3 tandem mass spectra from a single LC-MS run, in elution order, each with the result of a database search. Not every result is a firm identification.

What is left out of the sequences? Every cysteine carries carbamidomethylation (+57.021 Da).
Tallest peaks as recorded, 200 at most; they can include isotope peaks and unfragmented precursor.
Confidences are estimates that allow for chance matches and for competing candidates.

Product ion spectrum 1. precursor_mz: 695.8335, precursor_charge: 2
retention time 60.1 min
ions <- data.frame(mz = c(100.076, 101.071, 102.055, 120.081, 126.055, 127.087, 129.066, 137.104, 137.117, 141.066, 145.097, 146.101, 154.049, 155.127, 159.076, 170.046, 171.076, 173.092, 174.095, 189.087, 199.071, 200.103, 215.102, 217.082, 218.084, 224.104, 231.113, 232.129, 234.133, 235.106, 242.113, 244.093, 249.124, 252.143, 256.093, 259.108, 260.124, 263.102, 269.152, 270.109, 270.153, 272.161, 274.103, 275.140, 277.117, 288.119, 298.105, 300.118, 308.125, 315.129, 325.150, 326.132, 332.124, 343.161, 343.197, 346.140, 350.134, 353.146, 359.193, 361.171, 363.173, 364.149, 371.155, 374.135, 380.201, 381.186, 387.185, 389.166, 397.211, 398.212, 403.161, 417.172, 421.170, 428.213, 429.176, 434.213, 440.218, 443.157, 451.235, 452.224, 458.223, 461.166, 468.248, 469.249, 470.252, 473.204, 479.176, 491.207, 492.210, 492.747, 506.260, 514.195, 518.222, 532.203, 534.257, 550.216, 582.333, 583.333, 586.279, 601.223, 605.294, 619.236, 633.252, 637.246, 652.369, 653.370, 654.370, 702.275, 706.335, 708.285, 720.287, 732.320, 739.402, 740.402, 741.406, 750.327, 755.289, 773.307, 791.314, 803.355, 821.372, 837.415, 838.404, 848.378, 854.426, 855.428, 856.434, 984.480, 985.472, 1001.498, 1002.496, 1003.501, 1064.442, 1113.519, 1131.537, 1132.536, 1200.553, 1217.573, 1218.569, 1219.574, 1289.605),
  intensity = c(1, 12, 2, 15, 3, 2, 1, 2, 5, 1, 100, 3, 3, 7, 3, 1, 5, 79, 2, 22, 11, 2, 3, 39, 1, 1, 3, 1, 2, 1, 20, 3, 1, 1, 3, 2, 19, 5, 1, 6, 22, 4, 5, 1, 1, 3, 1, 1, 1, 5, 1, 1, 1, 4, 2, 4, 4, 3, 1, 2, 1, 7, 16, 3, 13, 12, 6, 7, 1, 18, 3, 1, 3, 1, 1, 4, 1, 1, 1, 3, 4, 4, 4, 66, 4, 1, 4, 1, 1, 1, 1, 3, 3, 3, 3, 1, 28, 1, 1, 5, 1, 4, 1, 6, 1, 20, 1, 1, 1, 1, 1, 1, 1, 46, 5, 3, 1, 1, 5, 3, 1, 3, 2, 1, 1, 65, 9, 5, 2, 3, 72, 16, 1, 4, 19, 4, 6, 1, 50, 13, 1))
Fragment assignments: none
ID: no peptide assigned

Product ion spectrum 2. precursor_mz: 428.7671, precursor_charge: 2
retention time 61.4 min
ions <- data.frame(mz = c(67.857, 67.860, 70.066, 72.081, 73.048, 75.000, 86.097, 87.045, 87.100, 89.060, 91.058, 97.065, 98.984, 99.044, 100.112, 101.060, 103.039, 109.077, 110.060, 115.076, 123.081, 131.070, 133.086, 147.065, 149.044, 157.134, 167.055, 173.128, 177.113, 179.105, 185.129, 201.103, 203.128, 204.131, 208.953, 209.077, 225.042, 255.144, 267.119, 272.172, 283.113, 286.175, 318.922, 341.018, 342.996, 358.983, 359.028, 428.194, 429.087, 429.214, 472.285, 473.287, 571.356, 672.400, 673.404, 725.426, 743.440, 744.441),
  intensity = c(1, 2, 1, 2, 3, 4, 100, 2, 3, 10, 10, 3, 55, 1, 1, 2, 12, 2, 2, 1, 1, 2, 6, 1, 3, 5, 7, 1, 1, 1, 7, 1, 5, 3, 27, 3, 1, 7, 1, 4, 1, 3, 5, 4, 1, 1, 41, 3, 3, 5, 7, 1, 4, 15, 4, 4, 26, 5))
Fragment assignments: none
ID: not identified

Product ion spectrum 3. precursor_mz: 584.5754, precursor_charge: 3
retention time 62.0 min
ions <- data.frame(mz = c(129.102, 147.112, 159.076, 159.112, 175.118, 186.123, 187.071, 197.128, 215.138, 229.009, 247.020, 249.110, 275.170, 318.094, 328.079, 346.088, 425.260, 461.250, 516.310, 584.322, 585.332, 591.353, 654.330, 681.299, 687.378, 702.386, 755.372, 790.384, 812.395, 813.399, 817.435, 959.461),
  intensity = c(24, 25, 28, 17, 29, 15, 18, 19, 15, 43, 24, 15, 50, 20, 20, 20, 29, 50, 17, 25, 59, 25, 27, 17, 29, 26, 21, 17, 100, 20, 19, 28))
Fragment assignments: none
ID: none found

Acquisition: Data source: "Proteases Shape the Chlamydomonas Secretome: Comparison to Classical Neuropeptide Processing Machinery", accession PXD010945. The material is from Chlamydomonas reinhardtii. Experimental condition: material: soluble secretome of mating gametes; extract: SDS-PAGE gel slice, tryptic digest. Cleaved with trypsin. MS/MS acquired on Orbitrap Fusion.